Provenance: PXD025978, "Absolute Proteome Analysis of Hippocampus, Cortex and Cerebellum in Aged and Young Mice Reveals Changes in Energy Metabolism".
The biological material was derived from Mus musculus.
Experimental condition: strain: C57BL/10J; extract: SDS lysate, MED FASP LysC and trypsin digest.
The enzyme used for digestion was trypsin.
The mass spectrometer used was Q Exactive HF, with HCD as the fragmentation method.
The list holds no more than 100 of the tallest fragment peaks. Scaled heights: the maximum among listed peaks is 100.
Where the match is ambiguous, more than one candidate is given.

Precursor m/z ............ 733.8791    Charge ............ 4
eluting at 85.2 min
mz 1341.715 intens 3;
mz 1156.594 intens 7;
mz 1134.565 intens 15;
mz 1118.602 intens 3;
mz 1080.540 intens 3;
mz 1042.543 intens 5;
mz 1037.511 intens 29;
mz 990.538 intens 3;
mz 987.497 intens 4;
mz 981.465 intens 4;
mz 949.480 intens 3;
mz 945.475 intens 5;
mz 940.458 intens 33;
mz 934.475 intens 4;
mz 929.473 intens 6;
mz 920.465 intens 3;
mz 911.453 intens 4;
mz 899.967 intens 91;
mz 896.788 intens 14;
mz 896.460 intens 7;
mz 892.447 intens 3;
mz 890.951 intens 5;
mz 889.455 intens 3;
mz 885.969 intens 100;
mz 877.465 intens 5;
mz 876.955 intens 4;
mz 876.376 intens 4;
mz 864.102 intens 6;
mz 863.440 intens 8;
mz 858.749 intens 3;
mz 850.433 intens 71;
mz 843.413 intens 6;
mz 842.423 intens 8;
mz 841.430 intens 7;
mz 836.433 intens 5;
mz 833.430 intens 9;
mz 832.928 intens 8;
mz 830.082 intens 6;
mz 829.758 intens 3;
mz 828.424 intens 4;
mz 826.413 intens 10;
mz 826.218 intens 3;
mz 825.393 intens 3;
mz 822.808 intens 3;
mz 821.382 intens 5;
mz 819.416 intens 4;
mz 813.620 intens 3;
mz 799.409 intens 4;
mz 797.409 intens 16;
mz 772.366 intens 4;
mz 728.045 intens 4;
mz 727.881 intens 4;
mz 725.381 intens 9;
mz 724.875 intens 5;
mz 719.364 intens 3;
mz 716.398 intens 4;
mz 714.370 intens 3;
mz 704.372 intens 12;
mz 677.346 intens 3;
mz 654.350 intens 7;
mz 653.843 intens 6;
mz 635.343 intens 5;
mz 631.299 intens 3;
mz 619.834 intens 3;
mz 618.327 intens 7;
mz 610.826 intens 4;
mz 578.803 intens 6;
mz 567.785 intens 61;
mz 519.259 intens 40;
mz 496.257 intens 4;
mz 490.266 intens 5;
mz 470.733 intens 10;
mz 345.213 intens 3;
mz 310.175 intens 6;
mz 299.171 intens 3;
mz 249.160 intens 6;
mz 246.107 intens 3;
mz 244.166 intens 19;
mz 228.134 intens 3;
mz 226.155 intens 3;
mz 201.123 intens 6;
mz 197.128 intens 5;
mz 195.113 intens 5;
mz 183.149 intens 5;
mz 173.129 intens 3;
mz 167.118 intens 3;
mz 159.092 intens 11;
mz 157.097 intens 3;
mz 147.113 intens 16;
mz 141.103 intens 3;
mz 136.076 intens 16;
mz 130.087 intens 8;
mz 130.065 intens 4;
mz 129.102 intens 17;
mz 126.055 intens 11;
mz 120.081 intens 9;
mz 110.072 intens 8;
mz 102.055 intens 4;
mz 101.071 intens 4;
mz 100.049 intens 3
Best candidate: SGTVTPGRSGLIRCEGAGVPPPAFEWYK (0.90)
Calculated monoisotopic mass: 2931.4701 Da
Mass error: +5.8 ppm
From protein: Neuronal growth regulator 1 (Negr1, Q80Z24)
Location: 226-253
Measured neutral mass: 2931.487 Da
Order taken from the database: S1-T3, G7-G18, F24-E25
Labelled peaks: 102.055 = imm E, 120.081 = imm F, 129.102 = y1-H2O, 130.087 = y1-NH3, 136.076 = imm Y, 147.113 = y1, 157.097 = int GV, 159.092 = imm W, 167.118 = int PP-CO, 173.129 = int TV-CO, 195.113 = int PP, 197.128 = int VP, 201.123 = int TV, 228.134 = int AGV, 246.107 = b3, 310.175 = y2, 470.733 = y7++, 496.257 = y3, 519.259 = y8++, 567.785 = y9++, 772.366 = y5, 797.409 = y22+++, 825.393 = y6-H2O, 826.413 = b9-NH3, 829.758 = y23+++, 841.430 = b18-H2O++, 843.413 = y6, 850.433 = b18++, 863.440 = y24+++, 896.460 = y25+++, 896.788 = y25+++ isotope, 899.967 = b19++, 929.473 = b27+++, 940.458 = y7, 1037.511 = y8, 1080.540 = y20-NH3++, 1134.565 = y9